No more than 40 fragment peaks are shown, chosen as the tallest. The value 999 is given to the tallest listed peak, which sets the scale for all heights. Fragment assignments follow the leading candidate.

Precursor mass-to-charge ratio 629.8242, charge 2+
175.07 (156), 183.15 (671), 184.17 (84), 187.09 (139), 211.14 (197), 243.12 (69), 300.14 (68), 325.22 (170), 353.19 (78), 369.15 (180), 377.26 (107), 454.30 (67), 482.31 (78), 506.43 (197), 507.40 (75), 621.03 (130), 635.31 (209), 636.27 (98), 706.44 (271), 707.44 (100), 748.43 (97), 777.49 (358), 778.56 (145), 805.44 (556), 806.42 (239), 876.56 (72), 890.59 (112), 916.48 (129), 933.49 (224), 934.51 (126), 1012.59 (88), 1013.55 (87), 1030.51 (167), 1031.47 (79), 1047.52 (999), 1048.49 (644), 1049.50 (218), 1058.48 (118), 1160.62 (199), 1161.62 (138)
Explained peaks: y1 = 175.07, b2 = 183.15, b4 = 369.15, a5 = 454.30, b5 = 482.31, precursor-H2O++ = 621.03, y6 = 706.44, y6 M+1 = 707.44, y7 = 777.49, y7 M+1 = 778.56, y8 = 890.59
ID: (pyro)-QAGEIAGFVVER
Probability: 90%
Mods: cyclisation to pyroglutamate on the N-terminus
Elemental formula: C56H87N15O18
Calculated mass: 1257.6354 Da
Precursor error: -1.2 ppm
Cleavages seen: 5 of 11
Neutral mass: 1257.634 Da
Residues whose order the peaks leave open: Q1-A2, G3-E4, G7-E11

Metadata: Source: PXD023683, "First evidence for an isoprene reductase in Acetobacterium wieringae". The sample: organism: enrichment culture (Acetobacterium wieringae and Comamonas sp.); material: cells; medium: H2/bicarbonate minimal medium; treatment: no isoprene; time: 10 days. Proteins were proteolysed with trypsin. The fragmentation method was HCD, and the measurements were made on Orbitrap Fusion Lumos. Fragments were measured at unit resolution, so match them within 0.5 m/z.